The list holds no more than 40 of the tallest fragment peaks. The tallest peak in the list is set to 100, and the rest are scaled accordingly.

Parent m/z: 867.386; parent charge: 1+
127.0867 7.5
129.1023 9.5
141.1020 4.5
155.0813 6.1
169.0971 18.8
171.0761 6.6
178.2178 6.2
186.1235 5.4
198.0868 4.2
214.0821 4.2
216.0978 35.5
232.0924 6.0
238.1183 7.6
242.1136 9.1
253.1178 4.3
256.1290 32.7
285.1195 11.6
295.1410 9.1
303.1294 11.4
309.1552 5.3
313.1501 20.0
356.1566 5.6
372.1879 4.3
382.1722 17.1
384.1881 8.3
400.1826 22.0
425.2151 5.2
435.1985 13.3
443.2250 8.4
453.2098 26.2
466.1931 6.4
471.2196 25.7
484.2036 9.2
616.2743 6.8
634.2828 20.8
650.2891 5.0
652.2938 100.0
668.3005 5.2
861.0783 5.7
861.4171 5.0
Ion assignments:
mz,ion
253.12,y2 +AY
484.20,y5 +SGS
652.29,y7 +PA
216.10,b2 +SQ
313.15,b3 +P
384.19,b4 +A
471.22,b5 +S
466.19,y5-H2O
634.28,y7-H2O
453.21,b5-H2O
668.30,b8-H2O
443.23,a5
141.10,int. PA-CO
169.10,int. PA
214.08,int. SGS-H2O
232.09,int. SGS
238.12,int. PAS-H2O
256.13,int. PAS
303.13,int. ASGS
400.18,int. PASGS
Suggested sequence: SQPASGSAY 95%
Modifications: none; Formula: C36H54N10O15; Calculated mass: 866.3770 Da; Intensity explained: 72%; Cleavages seen: 5 of 8; Taxon: Homo sapiens; Residues the ladder does not order: S1-Q2, G6-S7, A8-Y9

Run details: Biological source: Homo sapiens. The sample: extract: HLA-I bound peptides (immunoprecipitation). Protease digestion: not performed. MS2 spectra: HCD, acquired on Orbitrap Fusion Lumos.